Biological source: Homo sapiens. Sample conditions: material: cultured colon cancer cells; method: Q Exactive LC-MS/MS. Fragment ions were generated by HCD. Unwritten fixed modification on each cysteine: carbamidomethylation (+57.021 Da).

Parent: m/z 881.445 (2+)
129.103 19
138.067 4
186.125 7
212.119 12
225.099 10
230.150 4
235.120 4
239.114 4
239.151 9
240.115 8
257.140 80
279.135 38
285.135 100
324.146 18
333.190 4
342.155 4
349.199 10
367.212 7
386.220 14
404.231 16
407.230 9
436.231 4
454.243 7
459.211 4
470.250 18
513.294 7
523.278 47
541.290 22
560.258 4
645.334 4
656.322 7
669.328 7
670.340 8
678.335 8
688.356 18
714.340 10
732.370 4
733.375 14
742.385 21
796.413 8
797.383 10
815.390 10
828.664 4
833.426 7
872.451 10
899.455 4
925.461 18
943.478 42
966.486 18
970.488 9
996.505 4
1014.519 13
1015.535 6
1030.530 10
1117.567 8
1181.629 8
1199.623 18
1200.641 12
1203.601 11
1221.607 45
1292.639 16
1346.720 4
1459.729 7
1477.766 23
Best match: HFGKAPGTPHSHTKPY (0.99)
PTMs: none | Calculated monoisotopic mass: 1760.8747 Da | Species: Homo sapiens | Observed mass: 1760.875 Da | Residues whose order the peaks leave open: H1-F2, P6-T8, P9-H10, H12-T13, P15-Y16
Peaks accounted for:
* 285.135 = b2
* 257.140 = a2
* 523.278 = b5-H2O
* 1221.607 = y11
* 279.135 = y2
* 1477.766 = y14
* 541.290 = b5
* 742.385 = b14++
* 688.356 = PHSHTK internal
* 324.146 = b3-H2O
* 966.486 = y8
* 470.250 = b4
* 404.231 = FGKA internal
* 1292.639 = y12
* 733.375 = b14-H2O++
* 1203.601 = y11-H2O
* 872.451 = precursor-H2O++
* 225.099 = HS internal
* 1030.530 = b10
* 349.199 = HTK-H2O internal
* 407.230 = y3
* 796.413 = b8
* 678.335 = b13++
* 1117.567 = b11
* 669.328 = b13-H2O++
* 454.243 = SHTK internal
* 186.125 = GK internal
* 513.294 = a5
* 367.212 = HTK internal
* 645.334 = y5
* 342.155 = b3
* 459.211 = PHSH internal
* 230.150 = TK internal
* 239.114 = HT internal
* 235.120 = PH internal
* 560.258 = PHSHT internal
* 732.370 = y6